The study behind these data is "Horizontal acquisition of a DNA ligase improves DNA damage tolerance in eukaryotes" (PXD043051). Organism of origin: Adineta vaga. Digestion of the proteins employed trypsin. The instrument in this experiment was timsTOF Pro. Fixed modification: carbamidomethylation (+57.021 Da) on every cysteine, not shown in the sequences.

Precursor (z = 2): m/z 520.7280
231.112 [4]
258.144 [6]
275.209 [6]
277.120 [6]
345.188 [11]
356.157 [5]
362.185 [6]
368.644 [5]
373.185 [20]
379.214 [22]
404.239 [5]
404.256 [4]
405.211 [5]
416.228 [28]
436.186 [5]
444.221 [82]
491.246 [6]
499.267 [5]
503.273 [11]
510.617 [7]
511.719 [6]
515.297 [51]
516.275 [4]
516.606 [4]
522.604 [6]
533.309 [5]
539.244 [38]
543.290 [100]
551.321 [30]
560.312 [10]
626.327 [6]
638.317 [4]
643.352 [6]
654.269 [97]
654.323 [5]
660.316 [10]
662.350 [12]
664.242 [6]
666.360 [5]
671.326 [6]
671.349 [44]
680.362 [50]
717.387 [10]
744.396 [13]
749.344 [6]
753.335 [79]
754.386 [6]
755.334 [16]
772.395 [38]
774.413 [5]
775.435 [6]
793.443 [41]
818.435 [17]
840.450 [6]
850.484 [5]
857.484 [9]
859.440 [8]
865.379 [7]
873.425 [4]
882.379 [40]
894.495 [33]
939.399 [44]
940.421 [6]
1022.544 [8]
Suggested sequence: TGEVDCGFR [0.99]
Elemental formula: C42H65N13O16S; Explained intensity: 29%; Bonds covered: 6 of 8; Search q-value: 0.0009; Order not shown by the fragments: G7-R9
Fragment ions: y3-NH3+ at 362.19 | y3+ at 379.21 | prec-H2O++ at 511.72 | y4+ at 539.24 | y5+ at 654.27 | y6+ at 753.34 | y7+ at 882.38 | y8+ at 939.40